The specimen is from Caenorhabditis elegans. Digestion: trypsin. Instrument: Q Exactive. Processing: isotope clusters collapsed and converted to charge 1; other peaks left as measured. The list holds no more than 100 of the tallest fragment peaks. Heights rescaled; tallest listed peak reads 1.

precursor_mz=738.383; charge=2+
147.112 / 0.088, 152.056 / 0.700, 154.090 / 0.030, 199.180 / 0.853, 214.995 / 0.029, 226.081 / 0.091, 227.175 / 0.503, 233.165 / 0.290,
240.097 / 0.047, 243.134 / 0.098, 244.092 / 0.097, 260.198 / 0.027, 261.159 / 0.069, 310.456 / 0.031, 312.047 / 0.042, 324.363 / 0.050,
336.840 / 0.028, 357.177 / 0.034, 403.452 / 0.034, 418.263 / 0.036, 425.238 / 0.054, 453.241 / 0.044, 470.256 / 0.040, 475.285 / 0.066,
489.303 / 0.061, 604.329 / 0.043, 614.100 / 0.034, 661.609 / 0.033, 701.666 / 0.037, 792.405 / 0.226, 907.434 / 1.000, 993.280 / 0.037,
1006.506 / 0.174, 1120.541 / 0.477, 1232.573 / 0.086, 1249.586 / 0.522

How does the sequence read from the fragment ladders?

With a charge of 2+, the precursor at m/z 738.383 amounts to 1474.751 Da as a neutral molecule.

y series (read from the C-terminus; start 19.018, water plus a proton):
y1 147.112: +128.094 = K
y2 260.198: +113.086 = L/I
y4 418.263: +158.065 = a gap, perhaps A + S, or G + T
y5 475.285: +57.022 = G
y6 604.329: +129.044 = E
y8 792.405: +188.076 = a gap, perhaps G + M, or S + T
y9 907.434: +115.029 = D
y10 1006.506: +99.072 = V
y11 1120.541: +114.035 = N
y12 1249.586: +129.045 = E
Interval from the last y ion to the full peptide (MH+): 226.17 = tentatively L/I + L/I

The b series is read from the N-terminus and starts from a proton (1.007):
b2 227.175: +226.168 = tentatively L/I + L/I
b4 470.256: +243.081 = a gap, perhaps D + Q, or E + N, or G + W

Result: <gap 226.168>ENVD<gap 188.076>EG<gap 158.065>LK, incomplete where a mass is shown. Read L as L or I.

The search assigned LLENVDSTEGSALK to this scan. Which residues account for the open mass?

226.168 = LL (calculated 226.168)
188.076 = ST (calculated 188.080)
158.065 = SA (calculated 158.069)
Its calculated mass is 1474.752 Da, and the precursor gives 1474.751.

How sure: almost certain, 99%
Explained peaks:
m/z 147.11: y1
m/z 199.18: a2
m/z 226.08: internal EN-18
m/z 227.18: b2
m/z 243.13: internal LE
m/z 244.09: internal EN
m/z 260.20: y2
m/z 357.18: internal LEN
m/z 418.26: y4
m/z 470.26: b4
m/z 475.29: y5
m/z 604.33: y6
m/z 792.41: y8
m/z 907.43: y9
m/z 1006.51: y10
m/z 1120.54: y11
m/z 1232.57: y12-17
m/z 1249.59: y12